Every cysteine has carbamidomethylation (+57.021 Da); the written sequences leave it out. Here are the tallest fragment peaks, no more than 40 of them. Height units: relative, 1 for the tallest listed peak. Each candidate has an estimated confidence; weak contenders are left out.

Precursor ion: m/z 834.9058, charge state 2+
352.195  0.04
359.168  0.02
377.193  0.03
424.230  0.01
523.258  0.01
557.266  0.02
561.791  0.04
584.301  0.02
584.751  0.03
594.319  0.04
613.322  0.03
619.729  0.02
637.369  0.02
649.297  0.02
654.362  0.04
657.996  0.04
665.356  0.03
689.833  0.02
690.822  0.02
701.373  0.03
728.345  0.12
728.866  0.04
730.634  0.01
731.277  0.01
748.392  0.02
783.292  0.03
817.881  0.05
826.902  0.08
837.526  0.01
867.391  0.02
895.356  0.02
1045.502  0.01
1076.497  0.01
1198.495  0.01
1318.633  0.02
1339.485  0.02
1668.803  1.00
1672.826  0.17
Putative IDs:
- TLHIEAHNETFSNR: highly likely, 90%
Elemental formula: C71H109N23O24 | Monoisotopic mass: 1667.8016 Da | Precursor mass error: -2.7 ppm | Matched intensity: 54% | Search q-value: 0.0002 | From protein: SEC14-like protein 1 (Sec14l1, A8Y5H7) | Precursor neutral mass: 1667.797 Da | Order not shown by the fragments: T1-H3, I4-E5, N8-E9, F11-S12, N13-R14
Ion assignments: 523.258 y4, 867.391 y7, 352.195 b3, 594.319 b5, 665.356 b6, 1045.502 b9, 690.822 b12^2, 359.168 y3-NH3, 1668.803 parent

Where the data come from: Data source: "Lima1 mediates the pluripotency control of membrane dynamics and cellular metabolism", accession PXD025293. Sample source (organism): Mus musculus. Sample conditions: treatment: proximity-dependent biotinylation of Lima1 interactors; extract: anti-biotin antibody enrichment of biotinylated peptides. Proteolysis: trypsin. MS used: timsTOF Pro. Multiply charged fragments may be listed at their singly charged m/z, since the data were charge-deconvoluted.